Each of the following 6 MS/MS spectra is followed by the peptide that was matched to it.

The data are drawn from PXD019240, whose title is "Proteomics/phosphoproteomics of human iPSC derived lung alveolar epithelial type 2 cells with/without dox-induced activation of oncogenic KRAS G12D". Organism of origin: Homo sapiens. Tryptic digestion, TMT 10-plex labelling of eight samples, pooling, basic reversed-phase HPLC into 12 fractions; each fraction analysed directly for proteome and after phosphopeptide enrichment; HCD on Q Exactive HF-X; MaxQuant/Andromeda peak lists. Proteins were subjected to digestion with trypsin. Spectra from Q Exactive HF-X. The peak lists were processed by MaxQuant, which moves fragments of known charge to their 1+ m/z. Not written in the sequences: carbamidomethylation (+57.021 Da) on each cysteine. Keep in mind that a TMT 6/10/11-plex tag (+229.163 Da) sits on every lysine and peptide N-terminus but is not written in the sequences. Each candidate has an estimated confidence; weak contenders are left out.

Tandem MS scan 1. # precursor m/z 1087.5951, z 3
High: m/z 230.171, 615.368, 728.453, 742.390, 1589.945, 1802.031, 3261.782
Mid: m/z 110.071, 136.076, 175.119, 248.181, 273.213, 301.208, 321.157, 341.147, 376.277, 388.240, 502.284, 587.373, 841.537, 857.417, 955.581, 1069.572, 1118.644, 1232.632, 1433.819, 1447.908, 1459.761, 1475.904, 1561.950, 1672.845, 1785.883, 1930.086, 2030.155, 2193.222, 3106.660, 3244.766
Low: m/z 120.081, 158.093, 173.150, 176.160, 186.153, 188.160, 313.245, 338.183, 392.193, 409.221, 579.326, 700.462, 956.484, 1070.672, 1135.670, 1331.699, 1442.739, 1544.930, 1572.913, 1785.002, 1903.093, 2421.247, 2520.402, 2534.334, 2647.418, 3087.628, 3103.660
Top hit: ASNLLLNYKNPDQVYLVDYGLAYR, very high
Source protein: Serine/threonine-protein kinase VRK1 (VRK1, Q99986) | Taxon: Homo sapiens | Observed mass: 3259.763 Da
Peak assignments:
136.076 → immonium Y
158.093 → y1-NH3
175.119 → y1
230.171 → tag ion
273.213 → a1
301.208 → b1
321.157 → y2-NH3
338.183 → y2
341.147 → int. PDQ
388.240 → b2
392.193 → y3-NH3
409.221 → y3
502.284 → b3
579.326 → y5
587.373 → a4
615.368 → b4
700.462 → a5
728.453 → b5
742.390 → y6
841.537 → b6
857.417 → y7
955.581 → b7
956.484 → y8
1069.572 → y9
1118.644 → b8
1232.632 → y10
1331.699 → y11
1442.739 → y12-NH3
1447.908 → a9
1459.761 → y12
1475.904 → b9
1561.950 → a10
1572.913 → b10-NH3
1589.945 → b10
1785.002 → b12-NH3
1785.883 → y15
1802.031 → b12
1930.086 → b13

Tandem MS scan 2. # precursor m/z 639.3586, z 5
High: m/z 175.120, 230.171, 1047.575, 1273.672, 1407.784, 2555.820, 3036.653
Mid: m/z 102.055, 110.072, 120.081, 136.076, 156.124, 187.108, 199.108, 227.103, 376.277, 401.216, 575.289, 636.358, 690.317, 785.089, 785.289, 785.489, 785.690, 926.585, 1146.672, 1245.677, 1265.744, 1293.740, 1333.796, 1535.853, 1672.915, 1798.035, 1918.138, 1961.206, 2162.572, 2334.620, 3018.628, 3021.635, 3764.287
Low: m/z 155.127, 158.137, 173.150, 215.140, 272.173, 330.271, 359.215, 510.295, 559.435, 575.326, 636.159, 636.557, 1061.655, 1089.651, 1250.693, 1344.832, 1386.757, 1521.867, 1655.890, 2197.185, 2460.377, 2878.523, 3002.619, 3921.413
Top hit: KGPQGYGFNLHSDKSRPGQYIR, very high
Source protein: Na(+)/H(+) exchange regulatory cofactor NHE-RF2 (NHERF2, Q15599) | Taxon: Homo sapiens | Observed mass: 3191.757 Da
Peak assignments:
110.072 → immonium H
120.081 → immonium F
136.076 → immonium Y
175.120 → y1
230.171 → tag ion
559.435 → a1
926.585 → b5
1061.655 → a6
1089.651 → b6
1146.672 → b7
1265.744 → a8
1293.740 → b8
1333.796 → y9
1407.784 → b9
1535.853 → y11
1655.890 → y12-NH3
1672.915 → y12
2460.377 → b16

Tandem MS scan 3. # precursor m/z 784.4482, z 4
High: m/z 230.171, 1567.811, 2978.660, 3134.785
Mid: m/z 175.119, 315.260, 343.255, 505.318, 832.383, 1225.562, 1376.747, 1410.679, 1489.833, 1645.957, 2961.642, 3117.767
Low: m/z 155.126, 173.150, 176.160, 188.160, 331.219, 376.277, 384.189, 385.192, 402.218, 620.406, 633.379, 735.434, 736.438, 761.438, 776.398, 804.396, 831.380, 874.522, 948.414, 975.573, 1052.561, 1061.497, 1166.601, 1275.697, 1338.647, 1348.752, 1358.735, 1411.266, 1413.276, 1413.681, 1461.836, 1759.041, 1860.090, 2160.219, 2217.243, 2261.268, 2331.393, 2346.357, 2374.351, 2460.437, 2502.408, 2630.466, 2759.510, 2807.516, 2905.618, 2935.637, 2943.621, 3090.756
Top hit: TNTEEKNTLPSKETIQQEK, very high
Source protein: Thymosin beta-15A (TMSB15A, P0CG34) | Taxon: Homo sapiens | Observed mass: 3133.764 Da
Peak assignments:
230.171 → tag ion
331.219 → b1
376.277 → y1
505.318 → y2
633.379 → y3
761.438 → y4
776.398 → a5
804.396 → b5
874.522 → y5
975.573 → y6
1275.697 → b7
1348.752 → a8
1358.735 → b8-H2O
1376.747 → b8
1461.836 → a9
1489.833 → b9
1645.957 → y10
1759.041 → y11
1860.090 → y12
2160.219 → b13
2261.268 → b14
2331.393 → y14
2346.357 → a15
2374.351 → b15
2460.437 → y15
2502.408 → b16
2630.466 → b17
2759.510 → b18
3134.785 → prec

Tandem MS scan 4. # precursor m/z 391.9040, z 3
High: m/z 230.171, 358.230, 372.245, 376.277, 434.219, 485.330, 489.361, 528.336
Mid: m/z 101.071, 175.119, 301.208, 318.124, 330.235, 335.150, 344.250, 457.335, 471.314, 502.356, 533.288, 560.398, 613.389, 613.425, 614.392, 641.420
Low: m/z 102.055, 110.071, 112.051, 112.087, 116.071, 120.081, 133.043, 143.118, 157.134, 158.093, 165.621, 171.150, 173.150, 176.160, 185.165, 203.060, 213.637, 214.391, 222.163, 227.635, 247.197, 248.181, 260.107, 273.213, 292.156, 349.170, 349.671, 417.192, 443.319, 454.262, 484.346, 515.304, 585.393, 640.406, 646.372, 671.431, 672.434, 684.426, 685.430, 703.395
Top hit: QLGLVVCR, very high
Source protein: U6 snRNA-associated Sm-like protein LSm7 (LSM7, Q9UK45) | Taxon: Homo sapiens | Observed mass: 1172.690 Da
Peak assignments:
101.071 → immonium Q
112.087 → immonium R-NH3
133.043 → immonium C(cam)
158.093 → y1-NH3
175.119 → y1
230.171 → tag ion
318.124 → y2-NH3
330.235 → a1
335.150 → y2
358.230 → b1
417.192 → y3-NH3
434.219 → y3
443.319 → a2
471.314 → b2
528.336 → b3
533.288 → y4
613.425 → a4
641.420 → b4
646.372 → y5
703.395 → y6

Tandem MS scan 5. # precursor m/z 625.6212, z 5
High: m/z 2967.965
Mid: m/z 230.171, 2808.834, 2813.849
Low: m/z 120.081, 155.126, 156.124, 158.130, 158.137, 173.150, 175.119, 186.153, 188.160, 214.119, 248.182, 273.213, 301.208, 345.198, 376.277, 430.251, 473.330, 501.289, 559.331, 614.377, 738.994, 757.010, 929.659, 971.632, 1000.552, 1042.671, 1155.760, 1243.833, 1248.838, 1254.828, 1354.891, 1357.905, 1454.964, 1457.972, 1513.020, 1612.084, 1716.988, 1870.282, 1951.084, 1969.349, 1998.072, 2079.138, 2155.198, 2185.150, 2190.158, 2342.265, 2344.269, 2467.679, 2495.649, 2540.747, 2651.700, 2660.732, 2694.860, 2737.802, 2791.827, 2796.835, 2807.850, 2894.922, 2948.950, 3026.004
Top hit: AEAIKALVKPKEVKPK, high
Source protein: Large ribosomal subunit protein eL29 (RPL29, P47914) | Taxon: Homo sapiens | Observed mass: 3123.070 Da
Peak assignments:
230.171 → tag ion
273.213 → a1
301.208 → b1
376.277 → y1
430.251 → b2
473.330 → y2
501.289 → b3
614.377 → b4
757.010 → y7^2+
929.659 → y4
971.632 → b5
1042.671 → b6
1155.760 → b7
1254.828 → b8
1513.020 → y7
1612.084 → b9
1870.282 → y8
1969.349 → y9
2694.860 → y14

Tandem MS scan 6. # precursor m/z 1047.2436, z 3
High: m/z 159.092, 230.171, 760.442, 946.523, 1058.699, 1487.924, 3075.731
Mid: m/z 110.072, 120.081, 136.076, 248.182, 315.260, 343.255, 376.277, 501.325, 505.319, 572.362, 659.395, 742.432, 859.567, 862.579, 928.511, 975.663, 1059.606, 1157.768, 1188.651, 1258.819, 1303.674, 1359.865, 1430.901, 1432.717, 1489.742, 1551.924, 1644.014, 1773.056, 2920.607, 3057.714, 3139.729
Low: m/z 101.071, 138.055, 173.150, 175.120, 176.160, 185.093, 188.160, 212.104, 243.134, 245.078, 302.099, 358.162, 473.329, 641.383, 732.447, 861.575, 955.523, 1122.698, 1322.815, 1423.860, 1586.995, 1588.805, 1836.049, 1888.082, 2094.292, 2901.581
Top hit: LSAASTWLEDEGVGATTVM(+15.99)LKEK, very high
Source protein: Hypoxia up-regulated protein 1 (HYOU1, Q9Y4L1) | Taxon: Homo sapiens | Observed mass: 3138.709 Da
Peak assignments:
159.092 → immonium W
230.171 → tag ion
243.134 → int. LE
245.078 → int. ED
302.099 → int. DEG
315.260 → a1
343.255 → b1
358.162 → int. LED
376.277 → y1
473.329 → a3
501.325 → b3
505.319 → y2
572.362 → b4
641.383 → b5-H2O
659.395 → b5
732.447 → a6
742.432 → b6-H2O
760.442 → b6
862.579 → y3
928.511 → b7-H2O
946.523 → b7
975.663 → y4
1058.699 → y5-CH4SO
1059.606 → b8
1122.698 → y5
1157.768 → y6-CH4SO
1188.651 → b9
1258.819 → y7-CH4SO
1303.674 → b10
1322.815 → y7
1359.865 → y8-CH4SO
1423.860 → y8
1430.901 → y9-CH4SO
1432.717 → b11
1487.924 → y10-CH4SO
1489.742 → b12
1551.924 → y10
1586.995 → y11-CH4SO
1588.805 → b13
1644.014 → y12-CH4SO
1773.056 → y13-CH4SO
1888.082 → y14-CH4SO
3139.729 → prec